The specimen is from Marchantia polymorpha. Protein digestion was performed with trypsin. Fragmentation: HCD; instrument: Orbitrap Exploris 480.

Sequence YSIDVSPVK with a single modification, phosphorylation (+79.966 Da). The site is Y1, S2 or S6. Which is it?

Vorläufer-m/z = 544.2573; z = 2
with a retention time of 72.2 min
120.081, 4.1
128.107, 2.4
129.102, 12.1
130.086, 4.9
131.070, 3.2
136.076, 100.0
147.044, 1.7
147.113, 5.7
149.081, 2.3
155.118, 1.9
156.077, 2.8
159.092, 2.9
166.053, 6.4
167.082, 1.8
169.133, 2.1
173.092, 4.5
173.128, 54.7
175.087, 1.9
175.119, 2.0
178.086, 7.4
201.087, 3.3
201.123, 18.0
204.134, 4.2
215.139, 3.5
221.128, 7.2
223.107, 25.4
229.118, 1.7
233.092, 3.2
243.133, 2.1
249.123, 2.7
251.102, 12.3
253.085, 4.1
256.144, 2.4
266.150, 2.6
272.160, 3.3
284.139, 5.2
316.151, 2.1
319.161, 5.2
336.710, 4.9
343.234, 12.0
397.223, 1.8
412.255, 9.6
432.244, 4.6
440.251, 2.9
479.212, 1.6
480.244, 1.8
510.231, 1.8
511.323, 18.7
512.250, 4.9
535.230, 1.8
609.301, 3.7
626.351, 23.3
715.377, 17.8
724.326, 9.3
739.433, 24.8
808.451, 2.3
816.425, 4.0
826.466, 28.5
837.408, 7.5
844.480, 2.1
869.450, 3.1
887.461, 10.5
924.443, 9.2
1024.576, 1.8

On the basis of b2 at 251.102, y6 at 724.326 and y7 at 837.408, the site that fits is S6, not S2. The assignment to S6 agrees with b2 at 251.102, y6 at 724.326 and y8 at 924.443, while the assignment to Y1 does not. The modification is placed on S6, which gives YSIDVS[+79.9663]PVK.

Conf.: firm, 99%
Annotated peaks: y1-H2O (129.102) | y1-NH3 (130.086) | imm(Y) (136.076) | y1 (147.113) | internal-SI-CO (173.128) | internal-SI (201.123) | a2 (223.107) | internal-ID (229.118) | b2-H2O (233.092) | b2 (251.102) | internal-SID (316.151) | y3 (343.234) | y4-H3PO4 (412.255) | b4 (479.212) | y4 (510.231) | y5-H3PO4 (511.323) | y5 (609.301) | y6-H3PO4 (626.351) | y6 (724.326) | y7-H3PO4 (739.433) | y8-H3PO4 (826.466) | y7 (837.408) | y8 (924.443)